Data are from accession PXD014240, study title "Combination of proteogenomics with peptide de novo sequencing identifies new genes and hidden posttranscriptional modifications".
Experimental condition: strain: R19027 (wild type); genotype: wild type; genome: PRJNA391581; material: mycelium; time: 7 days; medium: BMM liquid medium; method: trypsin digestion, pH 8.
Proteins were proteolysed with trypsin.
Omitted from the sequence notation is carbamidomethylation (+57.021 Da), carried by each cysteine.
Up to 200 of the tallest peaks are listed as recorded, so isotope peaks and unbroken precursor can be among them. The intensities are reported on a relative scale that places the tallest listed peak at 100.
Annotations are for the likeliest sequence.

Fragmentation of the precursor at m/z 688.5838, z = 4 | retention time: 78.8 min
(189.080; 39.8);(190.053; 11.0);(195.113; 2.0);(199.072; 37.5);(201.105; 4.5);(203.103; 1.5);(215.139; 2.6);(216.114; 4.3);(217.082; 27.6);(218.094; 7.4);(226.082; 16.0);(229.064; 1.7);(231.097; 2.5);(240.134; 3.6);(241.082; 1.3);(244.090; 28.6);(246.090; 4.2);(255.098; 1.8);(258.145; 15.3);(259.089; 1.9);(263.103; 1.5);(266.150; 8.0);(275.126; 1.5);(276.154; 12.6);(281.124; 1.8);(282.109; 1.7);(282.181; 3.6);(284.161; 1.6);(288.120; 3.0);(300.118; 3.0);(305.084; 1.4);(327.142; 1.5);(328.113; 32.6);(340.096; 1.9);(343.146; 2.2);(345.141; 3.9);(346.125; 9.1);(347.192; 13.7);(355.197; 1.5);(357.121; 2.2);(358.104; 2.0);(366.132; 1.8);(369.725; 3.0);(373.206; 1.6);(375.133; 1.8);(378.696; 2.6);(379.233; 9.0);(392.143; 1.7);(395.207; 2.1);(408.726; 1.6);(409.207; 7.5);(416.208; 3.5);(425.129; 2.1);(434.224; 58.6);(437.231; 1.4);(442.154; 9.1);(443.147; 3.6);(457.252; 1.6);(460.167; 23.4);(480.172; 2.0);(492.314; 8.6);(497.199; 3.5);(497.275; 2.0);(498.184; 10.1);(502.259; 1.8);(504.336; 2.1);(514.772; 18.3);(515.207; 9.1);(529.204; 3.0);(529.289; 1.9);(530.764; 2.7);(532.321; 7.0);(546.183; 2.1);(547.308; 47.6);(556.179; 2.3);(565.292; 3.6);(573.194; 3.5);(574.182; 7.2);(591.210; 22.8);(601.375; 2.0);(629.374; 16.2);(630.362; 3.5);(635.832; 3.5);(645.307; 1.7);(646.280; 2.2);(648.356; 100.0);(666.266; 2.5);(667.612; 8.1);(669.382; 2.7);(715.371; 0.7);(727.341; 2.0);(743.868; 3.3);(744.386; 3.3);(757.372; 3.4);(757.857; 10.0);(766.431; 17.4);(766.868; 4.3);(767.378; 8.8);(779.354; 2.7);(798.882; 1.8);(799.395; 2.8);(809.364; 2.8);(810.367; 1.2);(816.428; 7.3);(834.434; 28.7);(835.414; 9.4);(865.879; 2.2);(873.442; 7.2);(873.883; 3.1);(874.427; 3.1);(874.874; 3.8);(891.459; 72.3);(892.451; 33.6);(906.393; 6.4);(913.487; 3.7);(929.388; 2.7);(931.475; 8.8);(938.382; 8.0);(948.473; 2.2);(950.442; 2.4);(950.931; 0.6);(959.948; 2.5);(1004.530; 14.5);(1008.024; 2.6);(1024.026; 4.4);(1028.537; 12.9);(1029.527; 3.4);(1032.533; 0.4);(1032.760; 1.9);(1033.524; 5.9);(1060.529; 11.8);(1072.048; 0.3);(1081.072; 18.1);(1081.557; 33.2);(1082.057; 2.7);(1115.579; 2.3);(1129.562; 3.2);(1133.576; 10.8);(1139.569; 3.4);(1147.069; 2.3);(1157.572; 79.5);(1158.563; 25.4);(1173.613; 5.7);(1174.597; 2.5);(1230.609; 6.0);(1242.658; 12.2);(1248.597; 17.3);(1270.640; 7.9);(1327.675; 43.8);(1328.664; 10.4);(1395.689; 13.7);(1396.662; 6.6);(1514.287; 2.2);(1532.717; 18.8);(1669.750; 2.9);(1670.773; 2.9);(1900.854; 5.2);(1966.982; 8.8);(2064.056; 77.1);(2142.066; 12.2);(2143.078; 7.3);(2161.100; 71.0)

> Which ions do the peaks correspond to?
PP internal	195.113
b2-H2O	199.072
TE-CO internal	203.103
TL internal	215.139
b2	217.082
NM-CO internal	218.094
EN-H2O internal	226.082
TE internal	231.097
EN internal	244.090
NM internal	246.090
y2-H2O	258.145
FD internal	263.103
PPA internal	266.150
HH internal	275.126
y2	276.154
PAL internal	282.181
SAE internal	288.120
b3-H2O	328.113
NMP internal	343.146
TEN internal	345.141
b3	346.125
y3	347.192
ENM-H2O internal	357.121
TLSA internal	373.206
ENM internal	375.133
PPAL internal	379.233
FDE internal	392.143
y7-NH3²⁺	409.207
y4-H2O	416.208
y4	434.224
y8-H2O²⁺	437.231
b4-H2O	442.154
b4-NH3	443.147
b4	460.167
PPALL internal	492.314
HFDE internal	529.204
y5-H2O	529.289
PALLH internal	532.321
y5	547.308
b5-H2O	573.194
b5-NH3	574.182
b5	591.210
PPALLH internal	629.374
y6	648.356
PALLHH internal	669.382
y13-H2O²⁺	757.857
y13²⁺	766.868
y7-H2O	816.428
y7	834.434
y14²⁺	835.414
b15-NH3²⁺	865.879
y8-H2O	873.442
y8-NH3	874.427
y8	891.459
y16²⁺	948.473
b17-H2O²⁺	950.442
b17-NH3²⁺	950.931
y9	1004.530
y18-NH3²⁺	1024.026
y18²⁺	1032.533
y19-H2O²⁺	1072.048
y19²⁺	1081.072
y10-H2O	1115.579
y10	1133.576
y11-H2O	1230.609
y11	1248.597
y12	1395.689
y13	1532.717
b17-NH3	1900.854
y17	1966.982
y18	2064.056
y19	2161.100

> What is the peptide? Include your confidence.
{"DTENMPPALLHHFDEIGWTLSAEK": "high"}

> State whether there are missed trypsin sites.
No site was missed.

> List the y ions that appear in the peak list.
y2, y3, y4, y5, y6, y7, y8, y9, y10, y11, y12, y13, y14, y16, y17, y18 and y19.

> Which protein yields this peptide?
Metallo-beta-lactamase domain-containing protein (SMACR_07719, A0A8S8ZB48), residues 73 to 96.